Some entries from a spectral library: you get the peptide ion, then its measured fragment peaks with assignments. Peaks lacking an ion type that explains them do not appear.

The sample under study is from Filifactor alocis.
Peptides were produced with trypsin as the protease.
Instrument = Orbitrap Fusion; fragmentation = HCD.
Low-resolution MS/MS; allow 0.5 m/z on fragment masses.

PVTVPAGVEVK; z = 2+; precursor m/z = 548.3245
147.00 | 3% y1
169.15 | 57% a2
197.12 | 24% b2
246.20 | 5% y2
280.05 | 16% b3-H2O
298.12 | 24% b3
369.27 | 7% a4
375.18 | 5% y3
379.18 | 10% b4-H2O
380.25 | 3% b4-H2O isotope
397.15 | 10% b4
585.29 | 3% y6-NH3
602.42 | 12% y6
603.42 | 5% y6 isotope
699.30 | 100% y7
700.22 | 31% y7 isotope
798.34 | 11% y8
799.18 | 3% y8 isotope
899.39 | 41% y9
900.35 | 24% y9 isotope
998.54 | 8% y10
999.42 | 3% y10 isotope
Estimated confidence: firm